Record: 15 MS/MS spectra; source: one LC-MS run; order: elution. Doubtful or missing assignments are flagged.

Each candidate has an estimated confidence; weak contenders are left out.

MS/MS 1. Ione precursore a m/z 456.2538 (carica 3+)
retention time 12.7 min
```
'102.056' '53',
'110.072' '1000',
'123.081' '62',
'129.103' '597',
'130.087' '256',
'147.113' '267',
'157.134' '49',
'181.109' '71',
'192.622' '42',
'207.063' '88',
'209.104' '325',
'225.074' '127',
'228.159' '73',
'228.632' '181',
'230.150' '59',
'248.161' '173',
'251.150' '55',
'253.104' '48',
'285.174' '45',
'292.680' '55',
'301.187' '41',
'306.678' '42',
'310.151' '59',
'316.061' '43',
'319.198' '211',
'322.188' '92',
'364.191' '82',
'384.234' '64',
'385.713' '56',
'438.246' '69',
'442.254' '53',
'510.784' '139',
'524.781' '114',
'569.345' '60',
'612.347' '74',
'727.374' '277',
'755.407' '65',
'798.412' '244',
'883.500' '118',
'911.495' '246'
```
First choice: (fo)-KARVEDALHATK
Assignment confidence: 75%
Alternatives: K(fo)ARVEDALHATK (10%)
Annotation (top candidate):
147.113 → y_1
248.161 → y_2
319.198 → y_3
228.632 → y_4++
569.345 → y_5
285.174 → y_5++
755.407 → y_7
384.234 → b_3
192.622 → b_3++
612.347 → b_5
306.678 → b_5++
727.374 → b_6
364.191 → b_6++
798.412 → b_7
911.495 → b_8
524.781 → b_9++
130.087 → y_1-NH3
230.150 → y_2-H2O
301.187 → y_3-H2O
438.246 → y_4-H2O
129.103 → a_1
883.500 → a_8
181.109 → internal-HA-CO
209.104 → internal-HA
251.150 → internal-LH
310.151 → internal-HAT
322.188 → internal-ALH
102.056 → immonium E
110.072 → immonium H

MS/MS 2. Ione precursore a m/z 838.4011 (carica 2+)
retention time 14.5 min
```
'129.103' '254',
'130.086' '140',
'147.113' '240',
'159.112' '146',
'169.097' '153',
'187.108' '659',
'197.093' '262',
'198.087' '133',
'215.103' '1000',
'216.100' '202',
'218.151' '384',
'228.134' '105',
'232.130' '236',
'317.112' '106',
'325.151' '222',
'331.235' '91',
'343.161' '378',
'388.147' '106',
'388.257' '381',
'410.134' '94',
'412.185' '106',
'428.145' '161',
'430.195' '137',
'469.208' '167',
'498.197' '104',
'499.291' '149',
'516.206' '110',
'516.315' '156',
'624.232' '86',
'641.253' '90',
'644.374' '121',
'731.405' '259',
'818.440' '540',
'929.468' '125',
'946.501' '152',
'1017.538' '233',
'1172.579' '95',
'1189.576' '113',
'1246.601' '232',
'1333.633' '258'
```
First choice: (fo)-SVQSGGDAQSSQQGLAK
Assignment confidence: 80%
Annotation:
147.113 → y_1
218.151 → y_2
331.235 → y_3
388.257 → y_4
516.315 → y_5
644.374 → y_6
731.405 → y_7
818.440 → y_8
946.501 → y_9
1017.538 → y_10
1189.576 → y_12
1246.601 → y_13
1333.633 → y_14
215.103 → b_2
343.161 → b_3
430.195 → b_4
129.103 → y_1-H2O
130.086 → y_1-NH3
499.291 → y_5-NH3
929.468 → y_9-NH3
197.093 → b_2-H2O
325.151 → b_3-H2O
412.185 → b_4-H2O
469.208 → b_5-H2O
641.253 → b_7-H2O
187.108 → a_2
198.087 → internal-QS-H2O
216.100 → internal-QS
228.134 → internal-VQ
317.112 → internal-SGGD

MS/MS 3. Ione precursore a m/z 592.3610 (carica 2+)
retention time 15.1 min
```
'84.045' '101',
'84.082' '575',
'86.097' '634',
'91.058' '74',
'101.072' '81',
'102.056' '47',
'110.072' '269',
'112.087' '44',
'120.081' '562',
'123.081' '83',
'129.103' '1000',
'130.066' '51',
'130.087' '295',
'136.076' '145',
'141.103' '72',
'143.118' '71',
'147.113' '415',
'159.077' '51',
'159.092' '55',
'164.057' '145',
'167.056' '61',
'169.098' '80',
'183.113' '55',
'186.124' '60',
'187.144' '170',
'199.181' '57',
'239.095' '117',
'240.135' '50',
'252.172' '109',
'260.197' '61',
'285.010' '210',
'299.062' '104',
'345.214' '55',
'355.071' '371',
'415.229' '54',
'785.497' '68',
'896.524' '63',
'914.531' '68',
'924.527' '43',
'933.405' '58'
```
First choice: (fo)-LKEAQRGLIK
Assignment confidence: 40%
Annotation:
147.113 → y_1
260.197 → y_2
785.497 → y_7
924.527 → b_8
129.103 → y_1-H2O
130.087 → y_1-NH3
896.524 → y_8-H2O
252.172 → b_2-H2O
84.045 → immonium E-H2O
84.082 → immonium K-NH3
86.097 → immonium L/I
101.072 → immonium Q
102.056 → immonium E
112.087 → immonium R-NH3

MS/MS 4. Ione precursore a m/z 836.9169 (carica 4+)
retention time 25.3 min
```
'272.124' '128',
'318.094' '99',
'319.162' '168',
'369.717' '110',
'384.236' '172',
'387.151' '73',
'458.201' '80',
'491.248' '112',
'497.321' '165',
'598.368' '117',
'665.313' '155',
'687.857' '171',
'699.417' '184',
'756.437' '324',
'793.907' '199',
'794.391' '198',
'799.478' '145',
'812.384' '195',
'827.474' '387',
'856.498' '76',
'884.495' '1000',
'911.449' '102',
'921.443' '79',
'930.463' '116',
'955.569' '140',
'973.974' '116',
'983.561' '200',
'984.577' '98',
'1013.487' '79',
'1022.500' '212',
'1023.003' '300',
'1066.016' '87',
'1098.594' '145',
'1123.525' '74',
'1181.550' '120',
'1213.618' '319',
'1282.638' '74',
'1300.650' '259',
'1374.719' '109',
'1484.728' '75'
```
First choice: RVQLTTGAGVDDSPSWSPDGRHLVFSSTADGK picked at isotope +1
Assignment confidence: 99%
Mods: none; Elemental formula: C143H223N43O50; Intensity explained: 93%; Order not shown by the fragments: R1-Q3, W16-S17, P18-D19, G20-L23, T28-A29, D30-K32
Annotation:
319.162 → y_3
491.248 → y_5
665.313 → y_7
812.384 → y_8
911.449 → y_9
1374.719 → y_13
687.857 → y_13++
793.907 → y_15++
930.463 → y_17++
973.974 → y_18++
1022.500 → y_19++
1066.016 → y_20++
1123.525 → y_21++
384.236 → b_3
497.321 → b_4
598.368 → b_5
699.417 → b_6
756.437 → b_7
827.474 → b_8
884.495 → b_9
983.561 → b_10
1098.594 → b_11
1213.618 → b_12
1300.650 → b_13
1484.728 → b_15
1013.487 → y_19-H2O++
369.717 → b_7-H2O++
1282.638 → b_13-H2O
799.478 → a_8
856.498 → a_9
955.569 → a_10
272.124 → internal-GVD
318.094 → internal-DDS
387.151 → internal-GVDD
458.201 → internal-SPSW
1023.003 → y_19++ M+1

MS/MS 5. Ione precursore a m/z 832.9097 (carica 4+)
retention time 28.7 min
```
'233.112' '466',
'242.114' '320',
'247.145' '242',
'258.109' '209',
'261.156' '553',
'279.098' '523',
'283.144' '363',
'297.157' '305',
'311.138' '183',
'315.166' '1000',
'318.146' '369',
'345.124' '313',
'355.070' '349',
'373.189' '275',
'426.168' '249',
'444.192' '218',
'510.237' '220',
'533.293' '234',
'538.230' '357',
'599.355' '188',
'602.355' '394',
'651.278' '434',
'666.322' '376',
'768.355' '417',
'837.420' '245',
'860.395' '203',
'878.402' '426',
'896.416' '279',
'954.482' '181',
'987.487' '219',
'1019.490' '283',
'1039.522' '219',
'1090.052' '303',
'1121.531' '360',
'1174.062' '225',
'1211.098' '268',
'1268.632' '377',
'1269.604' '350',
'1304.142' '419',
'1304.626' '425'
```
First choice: SQVFSTAADNQTAVTIRVFQGEREMANDNK picked at isotope +1
Assignment confidence: 90%
Mods: none; Elemental formula: C139H223N43O50S; Intensity explained: 29%; Order not shown by the fragments: S1-V3, F4-A7, N10-Q11, A13-V14, T15-D28, N29-K30
Annotation:
261.156 → y_2
954.482 → y_16++
1039.522 → y_18++
1090.052 → y_19++
1211.098 → y_21++
1268.632 → y_22++
1304.142 → y_23++
315.166 → b_3
297.157 → b_3-H2O
258.109 → internal-AAD

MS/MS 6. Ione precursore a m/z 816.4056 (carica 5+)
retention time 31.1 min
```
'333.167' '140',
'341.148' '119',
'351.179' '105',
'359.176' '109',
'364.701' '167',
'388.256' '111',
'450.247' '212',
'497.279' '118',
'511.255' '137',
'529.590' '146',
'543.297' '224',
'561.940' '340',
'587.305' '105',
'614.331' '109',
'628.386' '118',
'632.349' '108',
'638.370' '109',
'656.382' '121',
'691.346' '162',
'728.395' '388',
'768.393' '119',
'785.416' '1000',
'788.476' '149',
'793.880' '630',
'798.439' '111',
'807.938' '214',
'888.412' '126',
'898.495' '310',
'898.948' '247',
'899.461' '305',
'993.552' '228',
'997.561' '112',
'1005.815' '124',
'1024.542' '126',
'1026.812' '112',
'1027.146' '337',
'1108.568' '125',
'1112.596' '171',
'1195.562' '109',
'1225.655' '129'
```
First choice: HVNVHEGDWVRAGEPLM(ox)DGSANPHDILDVLGPNELQK picked at isotope +3
Assignment confidence: 85%
Mods: oxidation on M17; Elemental formula: C176H272N52O58S; Intensity explained: 63%; Order not shown by the fragments: H1-N3, E6-E14, M17-L27, P32-E34, L35-K37
Annotation:
388.256 → y_3
728.395 → y_6
364.701 → y_6++
785.416 → y_7
898.495 → y_8
997.561 → y_9
1112.596 → y_10
351.179 → b_3
450.247 → b_4
587.305 → b_5
793.880 → b_14++
529.590 → b_14+++
561.940 → b_15+++
898.948 → b_16++
1026.812 → b_28+++
768.393 → y_7-NH3
333.167 → b_3-H2O
341.148 → internal-PNE
691.346 → internal-PHDILD
1027.146 → b_28+++ M+1

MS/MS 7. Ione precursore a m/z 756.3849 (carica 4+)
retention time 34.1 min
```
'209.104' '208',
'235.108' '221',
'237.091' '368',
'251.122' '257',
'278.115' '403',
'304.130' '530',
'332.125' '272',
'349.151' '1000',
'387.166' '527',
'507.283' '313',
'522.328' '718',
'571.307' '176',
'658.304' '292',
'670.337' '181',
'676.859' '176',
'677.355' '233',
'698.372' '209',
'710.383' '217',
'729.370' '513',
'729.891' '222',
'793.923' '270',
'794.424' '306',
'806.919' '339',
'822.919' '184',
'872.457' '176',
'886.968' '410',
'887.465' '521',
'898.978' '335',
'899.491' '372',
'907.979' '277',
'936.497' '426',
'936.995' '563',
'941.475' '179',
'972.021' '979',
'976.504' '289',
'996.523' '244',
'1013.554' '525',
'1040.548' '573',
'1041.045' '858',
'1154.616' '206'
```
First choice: SNFMAYNIHAVWQQEVWAAVERSRK picked at isotope +2
Assignment confidence: 85%
Mods: none; Elemental formula: C136H202N40O37S; Intensity explained: 42%; Order not shown by the fragments: S1-F3, M4-I8, Q14-K25
Annotation:
729.891 → y_12++
793.923 → y_13++
886.968 → y_14++
936.497 → y_15++
972.021 → y_16++
1040.548 → y_17++
349.151 → b_3
332.125 → b_3-NH3
794.424 → y_13++ M+1
887.465 → y_14++ M+1
936.995 → y_15++ M+1
1041.045 → y_17++ M+1

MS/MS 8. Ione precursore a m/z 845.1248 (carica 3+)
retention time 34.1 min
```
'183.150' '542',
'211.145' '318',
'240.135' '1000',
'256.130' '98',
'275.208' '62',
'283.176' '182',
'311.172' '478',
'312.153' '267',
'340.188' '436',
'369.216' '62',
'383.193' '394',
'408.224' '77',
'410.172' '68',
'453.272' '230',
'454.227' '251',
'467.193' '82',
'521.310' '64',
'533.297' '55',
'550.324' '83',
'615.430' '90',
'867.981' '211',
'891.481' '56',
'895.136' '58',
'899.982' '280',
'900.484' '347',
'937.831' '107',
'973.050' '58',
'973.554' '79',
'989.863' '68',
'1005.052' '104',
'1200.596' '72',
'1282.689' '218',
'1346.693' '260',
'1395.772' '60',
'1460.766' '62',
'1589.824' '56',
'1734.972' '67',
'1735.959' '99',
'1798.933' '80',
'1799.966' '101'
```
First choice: (fo)-SVPAAAPIPIELPEGM(ox)WDRIAKK
Assignment confidence: 40%
Annotation:
275.208 → y_2
615.430 → y_5
1346.693 → y_11
1798.933 → y_15
899.982 → y_15++
1005.052 → y_17++
312.153 → b_3
383.193 → b_4
454.227 → b_5
1282.689 → y_11-CH4SO
867.981 → y_15-CH4SO++
891.481 → y_15-NH3++
973.050 → y_17-CH4SO++
1395.772 → b_14-H2O
240.135 → internal-PAA
311.172 → internal-PAAA
340.188 → internal-PIE
408.224 → internal-PAAAP
453.272 → internal-IPIE
521.310 → internal-PAAAPI
550.324 → internal-PIPIE
900.484 → y_15++ M+1
973.554 → y_17-CH4SO++ M+1

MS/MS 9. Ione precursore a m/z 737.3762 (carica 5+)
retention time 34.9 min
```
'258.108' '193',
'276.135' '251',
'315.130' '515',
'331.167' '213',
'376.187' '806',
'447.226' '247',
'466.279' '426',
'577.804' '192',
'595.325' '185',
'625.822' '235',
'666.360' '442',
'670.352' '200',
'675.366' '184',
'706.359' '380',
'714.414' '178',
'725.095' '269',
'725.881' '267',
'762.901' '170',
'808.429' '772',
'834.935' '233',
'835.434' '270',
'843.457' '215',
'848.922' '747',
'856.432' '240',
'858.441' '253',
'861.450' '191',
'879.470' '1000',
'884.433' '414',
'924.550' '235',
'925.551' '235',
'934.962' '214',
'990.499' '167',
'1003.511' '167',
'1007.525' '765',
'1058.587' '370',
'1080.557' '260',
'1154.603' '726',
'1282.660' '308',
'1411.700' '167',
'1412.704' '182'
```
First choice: DLFAPVLYHRAGADTSVTAGDIEQFQAAAAEYRK picked at isotope +1
Assignment confidence: 90%
Mods: none; Elemental formula: C164H249N45O52; Intensity explained: 70%; Order not shown by the fragments: D1-F3, P5-V17, G20-D21, Y32-K34
Annotation:
466.279 → y_3
595.325 → y_4
666.360 → y_5
808.429 → y_7
879.470 → y_8
1007.525 → y_9
1154.603 → y_10
577.804 → y_10++
1282.660 → y_11
1411.700 → y_12
706.359 → y_12++
762.901 → y_13++
848.922 → y_15++
884.433 → y_16++
934.962 → y_17++
376.187 → b_3
447.226 → b_4
861.450 → y_8-H2O
990.499 → y_9-NH3
258.108 → internal-EQ
276.135 → internal-QF
315.130 → internal-AGAD
1412.704 → y_12 M+1

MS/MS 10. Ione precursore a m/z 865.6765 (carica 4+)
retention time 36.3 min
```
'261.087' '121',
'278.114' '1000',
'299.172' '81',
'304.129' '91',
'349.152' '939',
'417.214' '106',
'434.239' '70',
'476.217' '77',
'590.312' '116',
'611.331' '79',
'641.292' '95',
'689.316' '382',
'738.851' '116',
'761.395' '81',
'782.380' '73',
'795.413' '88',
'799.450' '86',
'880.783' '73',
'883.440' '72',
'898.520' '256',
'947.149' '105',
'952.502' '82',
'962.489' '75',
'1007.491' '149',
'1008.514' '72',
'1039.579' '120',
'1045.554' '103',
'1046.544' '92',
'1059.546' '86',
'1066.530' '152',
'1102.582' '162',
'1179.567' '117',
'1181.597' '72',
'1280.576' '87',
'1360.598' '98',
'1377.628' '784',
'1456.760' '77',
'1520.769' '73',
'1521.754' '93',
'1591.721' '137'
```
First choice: YNALPTLRSMLVM(ox)GFGVDVPTGDTNERDSTGK picked at isotope +2
Assignment confidence: 30%
Alternatives: YNALPTLRSM(ox)LVMGFGVDVPTGDTNERDSTGK picked at isotope +2 (30%)
Annotation (top candidate):
1280.576 → y_12
1377.628 → y_13
689.316 → y_13++
738.851 → y_14++
1591.721 → y_15
278.114 → b_2
349.152 → b_3
1360.598 → y_13-NH3
261.087 → b_2-NH3
299.172 → internal-NAL

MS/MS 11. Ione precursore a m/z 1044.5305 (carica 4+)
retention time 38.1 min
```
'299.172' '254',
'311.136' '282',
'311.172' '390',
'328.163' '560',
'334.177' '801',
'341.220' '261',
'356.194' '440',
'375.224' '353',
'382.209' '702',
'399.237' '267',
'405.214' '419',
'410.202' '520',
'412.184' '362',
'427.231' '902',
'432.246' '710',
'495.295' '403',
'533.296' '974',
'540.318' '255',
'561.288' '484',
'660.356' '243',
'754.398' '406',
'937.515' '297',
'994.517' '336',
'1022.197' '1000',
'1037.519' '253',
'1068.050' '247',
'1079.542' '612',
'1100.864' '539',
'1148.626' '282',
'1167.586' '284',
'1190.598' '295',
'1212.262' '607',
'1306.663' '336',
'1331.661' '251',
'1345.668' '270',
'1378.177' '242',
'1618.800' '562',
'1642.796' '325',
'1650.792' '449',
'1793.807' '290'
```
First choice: VGQAAIGYIPTDQEWRFVNIYEDTATSM(ox)RALVEGIDK picked at isotope +2
Assignment confidence: 90%
Mods: oxidation on M28; Elemental formula: C185H286N48O60S; Intensity explained: 45%; Order not shown by the fragments: V1-A4, G7-I9, P10-D23, T24-L31, I35-K37
Annotation:
375.224 → y_3
432.246 → y_4
561.288 → y_5
660.356 → y_6
754.398 → y_14++
1650.792 → y_28++
1100.864 → y_28+++
356.194 → b_4
427.231 → b_5
540.318 → b_6
1618.800 → y_28-CH4SO++
410.202 → b_5-NH3
399.237 → a_5
328.163 → internal-GQAA
334.177 → internal-IGY
405.214 → internal-AIGY

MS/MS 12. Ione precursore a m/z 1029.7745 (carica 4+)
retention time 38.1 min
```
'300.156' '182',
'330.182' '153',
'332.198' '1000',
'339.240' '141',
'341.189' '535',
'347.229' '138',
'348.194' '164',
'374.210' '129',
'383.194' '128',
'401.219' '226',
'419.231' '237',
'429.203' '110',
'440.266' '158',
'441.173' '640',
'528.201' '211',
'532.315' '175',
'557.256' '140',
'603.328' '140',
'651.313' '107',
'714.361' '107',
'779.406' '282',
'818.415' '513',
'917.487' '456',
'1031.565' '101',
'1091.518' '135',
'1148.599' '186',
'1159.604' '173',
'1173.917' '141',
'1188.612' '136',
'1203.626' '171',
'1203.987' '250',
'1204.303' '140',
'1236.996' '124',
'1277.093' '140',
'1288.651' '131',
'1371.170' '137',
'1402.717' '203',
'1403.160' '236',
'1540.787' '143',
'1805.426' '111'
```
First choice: FLALSPGGGGDPLKPGDM(ox)IRDTESGLDLEELVSQYVHGK picked at isotope +2
Assignment confidence: 60%
Annotation:
341.189 → y_3
440.266 → y_4
603.328 → y_5
818.415 → y_7
917.487 → y_8
1159.604 → y_10
1288.651 → y_11
332.198 → b_3
532.315 → b_5
714.361 → y_6-NH3
339.240 → internal-PLK
383.194 → internal-GDPL
441.173 → internal-PGGGGD

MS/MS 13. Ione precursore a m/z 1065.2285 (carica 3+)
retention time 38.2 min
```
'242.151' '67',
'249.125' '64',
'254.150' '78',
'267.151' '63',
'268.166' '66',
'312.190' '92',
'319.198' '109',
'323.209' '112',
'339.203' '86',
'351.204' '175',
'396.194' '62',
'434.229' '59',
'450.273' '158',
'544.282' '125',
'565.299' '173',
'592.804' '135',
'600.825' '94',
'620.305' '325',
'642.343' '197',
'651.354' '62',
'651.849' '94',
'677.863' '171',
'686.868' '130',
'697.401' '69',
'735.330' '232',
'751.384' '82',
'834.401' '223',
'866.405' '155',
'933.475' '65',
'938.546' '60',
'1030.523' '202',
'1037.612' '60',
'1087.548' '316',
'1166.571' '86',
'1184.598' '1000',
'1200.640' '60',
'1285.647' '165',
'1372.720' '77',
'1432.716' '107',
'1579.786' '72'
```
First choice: AGIPLTQTRVGSM(ox)LTAFFTPGPVVDWDTAK picked at isotope +1
Assignment confidence: 99%
Mods: oxidation on M13; Elemental formula: C145H226N36O43S; Intensity explained: 76%; Order not shown by the fragments: A1-I3, L5-R9, G11-A16, T28-K30
Annotation:
319.198 → y_3
434.229 → y_4
620.305 → y_5
735.330 → y_6
834.401 → y_7
933.475 → y_8
1030.523 → y_9
1087.548 → y_10
544.282 → y_10++
1184.598 → y_11
592.804 → y_11++
1285.647 → y_12
1432.716 → y_13
1579.786 → y_14
242.151 → b_3
339.203 → b_4
938.546 → b_9
1037.612 → b_10
249.125 → internal-FT
254.150 → internal-GPV
268.166 → internal-GIP
312.190 → internal-PLT
351.204 → internal-PGPV
396.194 → internal-FFT
450.273 → internal-PGPVV
565.299 → internal-PGPVVD
697.401 → internal-PLTQTR

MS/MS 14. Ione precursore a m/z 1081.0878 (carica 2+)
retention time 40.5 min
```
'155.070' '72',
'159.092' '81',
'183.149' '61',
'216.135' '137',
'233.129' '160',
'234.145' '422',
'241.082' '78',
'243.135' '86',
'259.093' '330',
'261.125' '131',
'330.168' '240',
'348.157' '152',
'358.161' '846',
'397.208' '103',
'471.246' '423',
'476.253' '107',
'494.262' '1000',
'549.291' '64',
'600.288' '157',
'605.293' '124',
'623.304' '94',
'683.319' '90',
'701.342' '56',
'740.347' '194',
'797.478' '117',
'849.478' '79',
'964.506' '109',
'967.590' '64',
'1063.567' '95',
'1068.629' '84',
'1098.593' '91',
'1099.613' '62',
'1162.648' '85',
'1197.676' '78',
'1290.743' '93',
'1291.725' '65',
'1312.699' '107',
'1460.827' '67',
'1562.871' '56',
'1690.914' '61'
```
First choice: (fo)-TEVLETGIKVVDLLEPYSK
Assignment confidence: 90%
Mods: formylation on the N-terminus; Elemental formula: C98H161N21O33; Intensity explained: 89%; Order not shown by the fragments: T1-E2, G7-I8, S18-K19
Annotation:
234.145 → y_2
397.208 → y_3
494.262 → y_4
623.304 → y_5
849.478 → y_7
964.506 → y_8
1063.567 → y_9
1162.648 → y_10
1290.743 → y_11
1460.827 → y_13
1690.914 → y_15
259.093 → b_2
358.161 → b_3
471.246 → b_4
600.288 → b_5
701.342 → b_6
1098.593 → b_10
1197.676 → b_11
1312.699 → b_12
216.135 → y_2-H2O
476.253 → y_4-H2O
605.293 → y_5-H2O
241.082 → b_2-H2O
683.319 → b_6-H2O
740.347 → b_7-H2O
330.168 → a_3
233.129 → internal-PY-CO
243.135 → internal-LE
261.125 → internal-PY
348.157 → internal-PYS

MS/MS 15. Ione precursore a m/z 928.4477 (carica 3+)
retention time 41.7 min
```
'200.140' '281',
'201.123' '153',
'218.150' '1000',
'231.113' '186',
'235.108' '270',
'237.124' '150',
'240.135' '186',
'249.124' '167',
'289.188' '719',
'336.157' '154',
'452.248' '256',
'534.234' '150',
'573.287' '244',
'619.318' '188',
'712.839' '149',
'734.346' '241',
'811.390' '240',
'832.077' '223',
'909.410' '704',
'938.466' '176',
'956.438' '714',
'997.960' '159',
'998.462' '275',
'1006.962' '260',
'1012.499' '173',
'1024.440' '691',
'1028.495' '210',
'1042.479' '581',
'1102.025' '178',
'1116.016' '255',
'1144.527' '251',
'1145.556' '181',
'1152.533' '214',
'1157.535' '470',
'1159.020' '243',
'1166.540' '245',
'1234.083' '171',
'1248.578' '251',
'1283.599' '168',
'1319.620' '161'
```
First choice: (fo)-FDSRFLDDMLRVSWDTAFTYAAK
Assignment confidence: 65%
Alternatives: FDS(fo)RFLDDMLRVSWDTAFTYAAK (5%)
Annotation (top candidate):
218.150 → y_2
289.188 → y_3
452.248 → y_4
534.234 → b_4
909.410 → b_7
1024.440 → b_8
712.839 → b_11++
956.438 → b_15++
1006.962 → b_16++
1042.479 → b_17++
1116.016 → b_18++
1166.540 → b_19++
1283.599 → b_21++
200.140 → y_2-H2O
201.123 → y_2-NH3
997.960 → b_16-H2O++
998.462 → b_16-NH3++
1157.535 → b_19-H2O++
231.113 → internal-FT-H2O
235.108 → internal-YA
249.124 → internal-FT
336.157 → internal-TYA

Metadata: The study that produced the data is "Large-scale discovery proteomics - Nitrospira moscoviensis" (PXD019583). In terms of species, the sample is from Nitrospira moscoviensis. The sample: strain: M-1; genome: NZ_CP011801.1; material: cells; medium: NOB mineral salts medium with nitrite; setting: membrane bioreactor, steady state; extract: membrane protein fraction (DDM solubilised). Digestion of the proteins employed trypsin. Measured on Q Exactive.